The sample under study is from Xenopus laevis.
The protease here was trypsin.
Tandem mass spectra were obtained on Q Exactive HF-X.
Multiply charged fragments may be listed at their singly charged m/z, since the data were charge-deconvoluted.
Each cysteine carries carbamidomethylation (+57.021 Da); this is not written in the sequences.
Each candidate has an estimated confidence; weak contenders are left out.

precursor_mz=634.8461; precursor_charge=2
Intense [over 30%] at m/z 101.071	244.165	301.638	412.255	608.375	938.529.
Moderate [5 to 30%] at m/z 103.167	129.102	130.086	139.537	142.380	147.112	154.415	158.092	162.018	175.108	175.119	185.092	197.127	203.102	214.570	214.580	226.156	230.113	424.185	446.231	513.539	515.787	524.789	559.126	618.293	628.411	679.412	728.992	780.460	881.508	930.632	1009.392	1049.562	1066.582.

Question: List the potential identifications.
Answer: TTQGTTAPVPAPK
Conf.: 99%
Competing matches: none

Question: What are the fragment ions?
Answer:
mz,ion
101.071,immonium Q
129.102,y1-H2O
130.086,y1-NH3
147.112,y1
175.108,a2
185.092,b2-H2O
197.127,int PV
203.102,b2
226.156,y2-H2O
230.113,int TQ
244.165,y2
412.255,y4
524.789,y11-H2O(2+)
608.375,y6
679.412,y7
780.460,y8
881.508,y9
938.529,y10
1049.562,y11-NH3
1066.582,y11

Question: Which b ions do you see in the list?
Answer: b2.